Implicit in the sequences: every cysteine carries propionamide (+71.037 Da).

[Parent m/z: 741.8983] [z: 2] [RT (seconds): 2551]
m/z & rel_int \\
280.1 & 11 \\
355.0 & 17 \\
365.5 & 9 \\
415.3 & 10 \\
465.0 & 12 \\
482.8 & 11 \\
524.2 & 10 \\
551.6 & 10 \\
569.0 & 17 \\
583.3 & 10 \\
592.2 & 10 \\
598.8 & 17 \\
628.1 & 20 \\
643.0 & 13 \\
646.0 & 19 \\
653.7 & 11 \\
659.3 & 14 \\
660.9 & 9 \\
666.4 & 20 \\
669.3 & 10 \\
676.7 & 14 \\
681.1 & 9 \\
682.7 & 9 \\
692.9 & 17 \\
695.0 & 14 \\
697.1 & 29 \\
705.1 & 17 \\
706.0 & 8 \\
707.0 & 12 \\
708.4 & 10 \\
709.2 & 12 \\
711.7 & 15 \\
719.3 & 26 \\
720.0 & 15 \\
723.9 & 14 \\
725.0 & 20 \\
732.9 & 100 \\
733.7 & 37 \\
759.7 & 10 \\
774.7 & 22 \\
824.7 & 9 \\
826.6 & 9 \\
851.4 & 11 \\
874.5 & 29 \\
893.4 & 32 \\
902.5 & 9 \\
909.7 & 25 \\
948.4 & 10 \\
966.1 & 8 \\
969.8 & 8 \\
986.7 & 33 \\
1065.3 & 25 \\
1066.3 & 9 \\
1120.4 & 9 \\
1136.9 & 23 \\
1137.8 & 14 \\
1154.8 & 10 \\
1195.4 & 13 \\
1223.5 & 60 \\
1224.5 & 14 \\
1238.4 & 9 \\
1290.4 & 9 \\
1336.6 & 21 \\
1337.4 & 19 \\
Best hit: (-17.03)-QAVTNPDRTVASIK
P(correct): 98%
Mods: cyclisation to pyroglutamate on the N-terminus | Elemental formula: C63H107N19O22 | Explained intensity: 22% | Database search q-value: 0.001 | Observed mass: 1481.782 Da | Order not shown by the fragments: Q1-N5, P6-D7, R8-S12
Peak annotations: 732.9 is precursor-H2O(2+), 1223.5 is b12, 986.7 is y9, 1336.6 is b13, 1224.5 is b12+i, 709.2 is b7

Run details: The sample comes from Eubacterium maltosivorans. Eubacterium maltosivorans, a human intestinal acetogen, was grown on lactate plus acetate, on H2/CO2, or on glucose to find proteins involved in lactate use and in the Wood-Ljungdahl pathway. Cell proteomes from each growth condition (three biological replicates each) were compared. The proteins underwent trypsin digestion. MS2 spectra: CID, acquired on LTQ Orbitrap. The fragment scans are low resolution (about ±0.5 m/z).